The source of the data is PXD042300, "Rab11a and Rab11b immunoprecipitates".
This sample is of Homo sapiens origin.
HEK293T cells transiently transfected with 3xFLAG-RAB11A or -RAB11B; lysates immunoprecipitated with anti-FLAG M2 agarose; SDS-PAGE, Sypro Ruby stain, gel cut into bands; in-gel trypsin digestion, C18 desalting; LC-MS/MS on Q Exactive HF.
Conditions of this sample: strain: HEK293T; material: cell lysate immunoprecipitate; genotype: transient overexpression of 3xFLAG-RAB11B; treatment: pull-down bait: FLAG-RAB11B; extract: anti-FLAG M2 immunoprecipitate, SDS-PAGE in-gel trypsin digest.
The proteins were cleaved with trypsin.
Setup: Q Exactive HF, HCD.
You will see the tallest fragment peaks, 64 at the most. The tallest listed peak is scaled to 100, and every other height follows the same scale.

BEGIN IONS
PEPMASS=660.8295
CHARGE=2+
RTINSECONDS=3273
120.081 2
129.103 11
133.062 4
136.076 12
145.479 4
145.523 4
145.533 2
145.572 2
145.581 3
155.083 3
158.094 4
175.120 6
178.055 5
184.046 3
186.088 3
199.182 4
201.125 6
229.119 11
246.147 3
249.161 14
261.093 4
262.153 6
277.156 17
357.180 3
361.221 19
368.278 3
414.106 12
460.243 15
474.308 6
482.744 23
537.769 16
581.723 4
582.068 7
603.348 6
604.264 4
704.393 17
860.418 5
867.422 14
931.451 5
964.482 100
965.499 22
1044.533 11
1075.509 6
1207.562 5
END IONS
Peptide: LDQPM[Dioxidation]TEIVSR (high)
Modified residues: dioxidation on M5
Molecular formula: C54H93N15O21S
Calculated mass: 1319.6391 Da
Error: +4.0 ppm
Explained intensity: 59%
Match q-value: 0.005
Peak identities:
158.094,y1-NH3+
175.120,y1+
201.125,a2+
229.119,b2+
261.093,int. PM[Dioxidation]
262.153,y2+
357.180,b3+
361.221,y3+
474.308,y4+
482.744,y8++
537.769,y9-H2O++
603.348,y5+
604.264,int. PM[Dioxidation]TEI
704.393,y6+
867.422,y7+
964.482,y8+
1075.509,y9-NH3+
1207.562,y10+